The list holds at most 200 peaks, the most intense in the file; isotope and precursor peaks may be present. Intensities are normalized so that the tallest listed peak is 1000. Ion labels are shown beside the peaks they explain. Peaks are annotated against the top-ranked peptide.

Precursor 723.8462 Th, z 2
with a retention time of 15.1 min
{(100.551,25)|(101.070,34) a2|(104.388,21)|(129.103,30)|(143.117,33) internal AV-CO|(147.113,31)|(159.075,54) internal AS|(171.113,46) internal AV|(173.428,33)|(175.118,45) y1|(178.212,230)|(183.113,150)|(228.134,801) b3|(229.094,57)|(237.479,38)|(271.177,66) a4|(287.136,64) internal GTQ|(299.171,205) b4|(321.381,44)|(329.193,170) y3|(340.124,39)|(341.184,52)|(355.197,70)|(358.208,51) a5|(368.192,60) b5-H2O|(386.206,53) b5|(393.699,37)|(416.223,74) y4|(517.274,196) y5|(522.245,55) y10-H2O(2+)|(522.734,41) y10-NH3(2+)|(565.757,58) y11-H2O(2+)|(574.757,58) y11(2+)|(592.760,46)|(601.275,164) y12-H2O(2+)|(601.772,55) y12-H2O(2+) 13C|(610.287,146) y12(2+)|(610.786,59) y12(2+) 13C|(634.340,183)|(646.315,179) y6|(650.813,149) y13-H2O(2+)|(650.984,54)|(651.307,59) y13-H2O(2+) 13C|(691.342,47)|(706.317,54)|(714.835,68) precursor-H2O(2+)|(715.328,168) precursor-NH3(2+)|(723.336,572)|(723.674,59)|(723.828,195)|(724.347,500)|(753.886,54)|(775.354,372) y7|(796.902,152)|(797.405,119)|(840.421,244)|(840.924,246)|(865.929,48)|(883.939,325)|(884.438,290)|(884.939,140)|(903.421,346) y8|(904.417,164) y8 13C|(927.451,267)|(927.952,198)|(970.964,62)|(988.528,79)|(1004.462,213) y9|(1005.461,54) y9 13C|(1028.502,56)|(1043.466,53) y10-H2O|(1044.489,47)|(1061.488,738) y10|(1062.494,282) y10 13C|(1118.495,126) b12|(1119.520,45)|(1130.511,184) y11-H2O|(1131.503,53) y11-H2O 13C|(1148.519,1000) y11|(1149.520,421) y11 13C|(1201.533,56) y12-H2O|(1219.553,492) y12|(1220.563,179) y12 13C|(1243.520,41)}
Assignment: GAVASGTQEETSGPR - 0.99
Mods: none | Monoisotopic mass: 1445.6746 Da | Precursor mass error: +2.2 ppm | Backbone bonds with an ion: 11 of 14 | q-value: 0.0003 | Observed mass: 1445.678 Da | Specificity: one end was not made by the enzyme

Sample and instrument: Sample conditions: run type: standard; material: synthetic tryptic peptide pool. The instrument was Orbitrap Fusion ETD, and the fragmentation method was HCD. Origin: chemical peptide synthesis.